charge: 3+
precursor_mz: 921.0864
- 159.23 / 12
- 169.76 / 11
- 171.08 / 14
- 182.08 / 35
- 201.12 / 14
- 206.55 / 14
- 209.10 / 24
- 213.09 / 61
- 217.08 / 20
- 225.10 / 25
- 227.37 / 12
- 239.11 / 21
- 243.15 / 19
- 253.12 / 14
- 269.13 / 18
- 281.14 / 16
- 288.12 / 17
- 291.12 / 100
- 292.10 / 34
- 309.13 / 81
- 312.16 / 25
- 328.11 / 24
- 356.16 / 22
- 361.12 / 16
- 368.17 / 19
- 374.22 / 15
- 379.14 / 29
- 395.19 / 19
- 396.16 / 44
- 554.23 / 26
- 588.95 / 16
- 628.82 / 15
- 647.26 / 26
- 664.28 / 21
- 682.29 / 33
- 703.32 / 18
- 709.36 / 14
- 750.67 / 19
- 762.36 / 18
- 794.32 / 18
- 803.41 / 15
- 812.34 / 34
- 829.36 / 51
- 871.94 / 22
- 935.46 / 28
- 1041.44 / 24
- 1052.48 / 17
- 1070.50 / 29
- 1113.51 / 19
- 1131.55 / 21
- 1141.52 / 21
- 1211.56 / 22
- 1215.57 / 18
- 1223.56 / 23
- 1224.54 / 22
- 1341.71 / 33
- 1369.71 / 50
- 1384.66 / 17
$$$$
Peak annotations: 182.08 -> y_1 | 253.12 -> y_2 | 1211.56 -> y_11 | 309.13 -> b_3 | 396.16 -> b_4 | 554.23 -> b_6 | 682.29 -> b_7 | 829.36 -> b_8 | 1041.44 -> b_10 | 291.12 -> b_3-H2O | 292.10 -> b_3-NH3 | 379.14 -> b_4-NH3 | 664.28 -> b_7-H2O | 812.34 -> b_8-NH3 | 1223.56 -> b_12-H2O | 1224.54 -> b_12-NH3 | 281.14 -> a_3 | 368.17 -> a_4 | 201.12 -> int. VT | 209.10 -> int. HA | 213.09 -> int. PD | 217.08 -> int. TD | 225.10 -> int. HS | 239.11 -> int. TH | 243.15 -> int. NK | 288.12 -> int. GTE | 312.16 -> int. PDV
Top hit: GNHSGTQFPDVTHATVNKNGTETDAY
Certainty: 90%
Modifications: none; Theoretical neutral mass: 2760.2376 Da; Precursor mass error: -0.1 ppm; Explained intensity: 58%; Bond coverage: 9 of 25; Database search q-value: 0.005; From protein: Malate dehydrogenase, cytoplasmic (mdh-1, Q9UAV5); Position in protein: 186-211; Taxon: Caenorhabditis elegans; Order not shown by the fragments: G1-H3, G5-T6, P9-D10, V11-T15, V16-D24

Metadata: Sampled organism(s): Caenorhabditis elegans. Protease for the digest: chymotrypsin.